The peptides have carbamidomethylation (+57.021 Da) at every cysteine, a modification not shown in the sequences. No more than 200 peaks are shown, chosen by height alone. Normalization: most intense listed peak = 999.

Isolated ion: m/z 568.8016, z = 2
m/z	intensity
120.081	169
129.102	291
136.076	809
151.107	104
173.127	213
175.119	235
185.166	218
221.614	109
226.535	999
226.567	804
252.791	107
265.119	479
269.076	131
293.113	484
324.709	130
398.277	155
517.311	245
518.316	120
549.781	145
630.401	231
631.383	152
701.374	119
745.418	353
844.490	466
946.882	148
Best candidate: YEVDIGTAIR
Reliability: 0.99
Modifications: none | Chemical formula: C50H81N13O17 | Calculated monoisotopic mass: 1135.5873 Da | Intensity explained: 46% | Bond coverage: 5 of 9 | Measured neutral mass: 1135.589 Da | Residues whose order the peaks leave open: Y1-E2, G6-I9
Interpreted peaks:
- 136.08: Y immonium
- 293.11: b2
- 265.12: a2
- 844.49: y8
- 745.42: y7
- 517.31: y5
- 175.12: y1
- 630.40: y6
- 518.32: y5 iso1

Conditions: This one is from Fomitopsis pinicola. The digest was prepared with trypsin. Instrument: Orbitrap Exploris 480.